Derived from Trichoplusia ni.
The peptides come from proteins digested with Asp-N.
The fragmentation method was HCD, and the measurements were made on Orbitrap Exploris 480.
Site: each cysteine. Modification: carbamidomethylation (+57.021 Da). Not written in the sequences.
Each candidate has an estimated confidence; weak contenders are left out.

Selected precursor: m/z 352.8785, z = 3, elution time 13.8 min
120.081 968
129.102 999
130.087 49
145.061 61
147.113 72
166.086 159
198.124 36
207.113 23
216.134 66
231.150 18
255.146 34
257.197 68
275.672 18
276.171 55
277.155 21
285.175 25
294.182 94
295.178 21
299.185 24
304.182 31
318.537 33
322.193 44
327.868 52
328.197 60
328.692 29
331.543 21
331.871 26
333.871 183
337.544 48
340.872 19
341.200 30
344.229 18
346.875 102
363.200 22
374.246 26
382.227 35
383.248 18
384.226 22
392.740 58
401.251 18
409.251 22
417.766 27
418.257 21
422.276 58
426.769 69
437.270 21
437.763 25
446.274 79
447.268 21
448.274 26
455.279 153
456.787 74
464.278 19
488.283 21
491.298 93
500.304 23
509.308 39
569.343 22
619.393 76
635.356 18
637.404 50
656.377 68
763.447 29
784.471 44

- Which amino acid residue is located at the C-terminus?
  F, phenylalanine.

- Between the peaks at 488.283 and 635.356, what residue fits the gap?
  A gap of 147.073 fits phenylalanine (F), residue mass 147.068.

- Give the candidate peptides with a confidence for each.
  GSKKSFKKF
Confidence in the match: 0.99
Not ruled out: none in contention

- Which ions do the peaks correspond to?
  120.081 [immonium F], 145.061 [b2], 166.086 [y1], 198.124 [int SK-18], 216.134 [int SK], 255.146 [b3-18], 257.197 [int KK], 276.171 [y2-18], 277.155 [y2-17], 285.175 [y4^2+], 294.182 [y2], 328.692 [y5^2+], 333.871 [y8^3+], 344.229 [int SKK], 346.875 [precursor-18^3+], 363.200 [int KSF], 382.227 [b7^2+], 384.226 [b4-17], 392.740 [y6^2+], 401.251 [b4], 422.276 [y3], 437.270 [b8-18^2+], 437.763 [b8-17^2+], 446.274 [b8^2+], 448.274 [y7-17^2+], 456.787 [y7^2+], 488.283 [b5], 491.298 [y8-18^2+], 500.304 [y8^2+], 569.343 [y4], 635.356 [b6], 656.377 [y5], 763.447 [b7], 784.471 [y6]